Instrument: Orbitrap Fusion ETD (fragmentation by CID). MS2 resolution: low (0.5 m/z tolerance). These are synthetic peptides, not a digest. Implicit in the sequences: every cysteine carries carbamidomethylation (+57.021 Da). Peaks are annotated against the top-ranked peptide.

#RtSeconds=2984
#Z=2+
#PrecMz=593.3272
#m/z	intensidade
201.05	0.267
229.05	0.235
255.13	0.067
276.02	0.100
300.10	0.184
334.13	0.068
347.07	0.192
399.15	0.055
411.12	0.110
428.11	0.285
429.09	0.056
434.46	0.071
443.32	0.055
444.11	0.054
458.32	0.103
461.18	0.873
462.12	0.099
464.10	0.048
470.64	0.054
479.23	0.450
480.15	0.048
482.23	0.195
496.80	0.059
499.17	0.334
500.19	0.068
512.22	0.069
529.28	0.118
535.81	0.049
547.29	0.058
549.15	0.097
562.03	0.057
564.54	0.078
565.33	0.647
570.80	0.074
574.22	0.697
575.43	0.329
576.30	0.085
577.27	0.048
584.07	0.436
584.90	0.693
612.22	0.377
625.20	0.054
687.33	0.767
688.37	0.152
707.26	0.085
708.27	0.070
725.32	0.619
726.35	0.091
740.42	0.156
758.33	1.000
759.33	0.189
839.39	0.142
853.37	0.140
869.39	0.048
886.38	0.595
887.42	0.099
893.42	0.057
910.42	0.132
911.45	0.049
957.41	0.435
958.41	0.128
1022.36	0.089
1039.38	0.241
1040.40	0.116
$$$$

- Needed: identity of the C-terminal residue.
  Lysine (K).

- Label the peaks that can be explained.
  201.05 [a2], 229.05 [b2], 276.02 [y2], 300.10 [b3], 347.07 [y3], 411.12 [b4-NH3], 428.11 [b4], 429.09 [b4 isotope], 461.18 [y4], 462.12 [y4 isotope], 479.23 [y9++], 482.23 [b5-NH3], 499.17 [b5], 500.19 [b5 isotope], 535.81 [y10++], 574.22 [y5], 584.07 [parent-H2O++], 612.22 [b6], 687.33 [y6], 688.37 [y6 isotope], 707.26 [b7-H2O], 725.32 [b7], 726.35 [b7 isotope], 740.42 [y7-H2O], 758.33 [y7], 759.33 [y7 isotope], 839.39 [b8], 869.39 [y8-NH3], 886.38 [y8], 887.42 [y8 isotope], 893.42 [b9-NH3], 910.42 [b9], 911.45 [b9 isotope], 957.41 [y9], 958.41 [y9 isotope], 1022.36 [b10-NH3], 1039.38 [b10], 1040.40 [b10 isotope]

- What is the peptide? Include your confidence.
  DLAQALLNAEK
How sure: 0.99

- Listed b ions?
  b2, b3, b4, b5, b6, b7, b8, b9 and b10.

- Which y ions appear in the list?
  y2, y3, y4, y5, y6, y7, y8, y9 and y10.

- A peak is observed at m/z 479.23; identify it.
  m/z 479.23: y9++, the last 9 residues (AQALLNAEK), charge 2+.